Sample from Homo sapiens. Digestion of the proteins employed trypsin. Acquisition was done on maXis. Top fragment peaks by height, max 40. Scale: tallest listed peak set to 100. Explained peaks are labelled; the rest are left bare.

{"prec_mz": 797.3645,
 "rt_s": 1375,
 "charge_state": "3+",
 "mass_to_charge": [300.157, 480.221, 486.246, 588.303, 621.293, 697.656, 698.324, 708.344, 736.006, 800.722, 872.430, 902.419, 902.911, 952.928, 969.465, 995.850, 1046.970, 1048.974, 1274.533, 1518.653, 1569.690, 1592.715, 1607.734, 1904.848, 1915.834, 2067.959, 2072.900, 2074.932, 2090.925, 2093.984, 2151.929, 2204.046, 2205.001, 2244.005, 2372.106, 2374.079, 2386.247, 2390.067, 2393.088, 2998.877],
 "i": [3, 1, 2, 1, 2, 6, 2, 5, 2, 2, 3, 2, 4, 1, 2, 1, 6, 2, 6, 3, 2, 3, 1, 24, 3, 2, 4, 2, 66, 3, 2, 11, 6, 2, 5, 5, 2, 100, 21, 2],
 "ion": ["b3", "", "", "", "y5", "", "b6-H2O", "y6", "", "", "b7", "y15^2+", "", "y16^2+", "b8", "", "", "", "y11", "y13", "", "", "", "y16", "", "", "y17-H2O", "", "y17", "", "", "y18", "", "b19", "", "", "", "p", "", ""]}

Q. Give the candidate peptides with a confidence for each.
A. DAIWTERPFNSDSYSEC(cam)KGK, probability 0.99

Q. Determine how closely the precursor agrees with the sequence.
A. The computed m/z is 797.3621; the error is therefore +3.0 ppm.

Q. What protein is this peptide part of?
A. Target of Nesh-SH3 (ABI3BP, Q7Z7G0), residues 939 to 958.